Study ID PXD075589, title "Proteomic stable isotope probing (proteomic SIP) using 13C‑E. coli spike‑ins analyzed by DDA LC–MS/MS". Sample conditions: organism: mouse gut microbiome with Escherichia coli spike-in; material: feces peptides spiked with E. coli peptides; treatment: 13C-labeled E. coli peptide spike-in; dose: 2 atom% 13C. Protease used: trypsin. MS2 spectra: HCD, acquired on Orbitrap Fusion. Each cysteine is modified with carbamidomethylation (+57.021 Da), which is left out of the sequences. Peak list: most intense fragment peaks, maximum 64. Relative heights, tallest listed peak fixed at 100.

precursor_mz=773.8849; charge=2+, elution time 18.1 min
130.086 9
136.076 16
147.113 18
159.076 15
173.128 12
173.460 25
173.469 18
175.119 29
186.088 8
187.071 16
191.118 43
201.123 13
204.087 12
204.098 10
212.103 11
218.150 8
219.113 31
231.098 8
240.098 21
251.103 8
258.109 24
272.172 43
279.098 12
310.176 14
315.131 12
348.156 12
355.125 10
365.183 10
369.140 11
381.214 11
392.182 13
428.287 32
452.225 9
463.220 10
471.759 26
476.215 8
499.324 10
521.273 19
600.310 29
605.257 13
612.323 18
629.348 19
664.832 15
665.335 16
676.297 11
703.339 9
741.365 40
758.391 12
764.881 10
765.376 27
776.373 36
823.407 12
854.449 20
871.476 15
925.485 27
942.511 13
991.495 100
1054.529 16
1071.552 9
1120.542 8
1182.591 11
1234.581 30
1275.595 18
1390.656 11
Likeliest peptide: AFEQEAIESNRPR, probability 0.99
Mods: none | Elemental formula: C65H103N21O23 | Precursor mass error: +1.1 ppm | Intensity explained: 50% | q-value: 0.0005 | Neutral mass: 1545.755 Da | Order not shown by the fragments: A1-F2, S9-R11
Fragment annotation:
* 272.172 = y2
* 191.118 = a2
* 741.365 = y6-17
* 219.113 = b2
* 175.119 = y1
* 600.310 = y10(2+)
* 765.376 = p-17(2+)
* 925.485 = y8-17
* 471.759 = y8(2+)
* 258.109 = internal EQ
* 240.098 = internal EQ-18
* 854.449 = y7-17
* 629.348 = y5
* 1275.595 = b11
* 612.323 = y5-17
* 665.335 = y11(2+) M+1
* 1054.529 = y9-17
* 664.832 = y11(2+)
* 871.476 = y7
* 942.511 = y8
* 605.257 = b5
* 348.156 = b3
* 758.391 = y6
* 1182.591 = y10-17
* 676.297 = b6
* 764.881 = p-18(2+)
* 1071.552 = y9
* 476.215 = b4